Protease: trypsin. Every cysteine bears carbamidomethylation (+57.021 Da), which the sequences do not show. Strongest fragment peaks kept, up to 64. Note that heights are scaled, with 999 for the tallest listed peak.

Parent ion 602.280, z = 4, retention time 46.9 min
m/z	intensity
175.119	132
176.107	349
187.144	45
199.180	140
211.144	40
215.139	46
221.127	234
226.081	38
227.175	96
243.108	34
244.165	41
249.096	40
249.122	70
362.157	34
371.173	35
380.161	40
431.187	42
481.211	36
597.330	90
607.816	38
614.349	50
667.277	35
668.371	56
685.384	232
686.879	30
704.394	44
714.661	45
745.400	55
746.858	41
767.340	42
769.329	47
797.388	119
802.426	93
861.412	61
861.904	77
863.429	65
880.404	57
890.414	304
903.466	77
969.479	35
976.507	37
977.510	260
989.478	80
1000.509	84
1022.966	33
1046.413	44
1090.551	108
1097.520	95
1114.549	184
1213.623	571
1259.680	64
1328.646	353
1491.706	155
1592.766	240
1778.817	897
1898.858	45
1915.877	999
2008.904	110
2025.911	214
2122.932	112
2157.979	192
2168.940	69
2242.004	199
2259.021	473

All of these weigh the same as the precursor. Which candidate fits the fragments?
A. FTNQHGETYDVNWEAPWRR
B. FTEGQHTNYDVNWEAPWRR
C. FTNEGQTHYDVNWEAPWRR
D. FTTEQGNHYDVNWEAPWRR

Option A: FTNQHGETYDVNWEAPWRR. How many b and y ions match? 14 for A, 11 for B, 11 for C and 11 for D.

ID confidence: 0.99
Labelled peaks: 175.119 (y1), 614.349 (y4), 685.384 (y5), 1000.509 (y7), 1114.549 (y8), 1213.623 (y9), 1328.646 (y10), 1491.706 (y11), 1592.766 (y12), 1778.817 (y14), 1915.877 (y15), 2157.979 (y17), 2259.021 (y18), 249.122 (b2), 597.330 (y4-NH3), 1097.520 (y8-NH3), 1898.858 (y15-NH3), 2025.911 (y16-H2O), 2242.004 (y18-NH3), 221.127 (a2), 243.108 (internal NQ), 481.211 (internal TNQH)